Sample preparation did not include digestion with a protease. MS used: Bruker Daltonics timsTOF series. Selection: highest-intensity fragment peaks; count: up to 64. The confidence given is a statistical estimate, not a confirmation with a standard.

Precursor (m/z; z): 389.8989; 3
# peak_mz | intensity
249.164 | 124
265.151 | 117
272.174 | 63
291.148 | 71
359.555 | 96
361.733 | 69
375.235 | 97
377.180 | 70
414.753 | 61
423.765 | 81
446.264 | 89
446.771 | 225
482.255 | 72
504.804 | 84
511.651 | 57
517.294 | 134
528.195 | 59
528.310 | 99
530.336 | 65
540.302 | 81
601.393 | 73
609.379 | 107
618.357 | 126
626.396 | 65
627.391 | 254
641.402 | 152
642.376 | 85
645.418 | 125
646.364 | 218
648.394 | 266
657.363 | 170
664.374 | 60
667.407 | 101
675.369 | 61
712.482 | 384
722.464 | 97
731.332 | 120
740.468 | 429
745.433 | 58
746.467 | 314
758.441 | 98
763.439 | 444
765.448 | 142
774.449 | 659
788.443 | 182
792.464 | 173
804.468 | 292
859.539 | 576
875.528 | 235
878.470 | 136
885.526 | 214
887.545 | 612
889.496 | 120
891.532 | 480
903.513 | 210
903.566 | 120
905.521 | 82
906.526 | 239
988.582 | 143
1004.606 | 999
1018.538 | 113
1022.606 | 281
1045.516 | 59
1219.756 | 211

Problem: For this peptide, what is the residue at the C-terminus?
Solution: V (valine).

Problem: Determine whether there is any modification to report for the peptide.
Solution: No reportable modification.

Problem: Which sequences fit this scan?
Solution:
* YLKDRKVFV - 0.99

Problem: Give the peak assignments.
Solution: 249.16: a2, 265.15: y2, 375.24: int KVF, 446.26: y7 2+, 517.29: b8-NH3 2+, 648.39: y5, 745.43: y6-H2O, 763.44: y6, 804.47: b6, 875.53: a7, 885.53: b7-H2O, 891.53: y7, 903.57: b7, 1004.61: y8

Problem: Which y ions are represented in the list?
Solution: y2, y5, y6, y7 and y8.

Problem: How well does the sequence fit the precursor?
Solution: Taking 389.9010 as the calculated m/z, the error equals -5.4 ppm.

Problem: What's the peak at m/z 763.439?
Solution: The signal at m/z 763.439 is annotated y6: the last 6 residues (DRKVFV), charge 1+.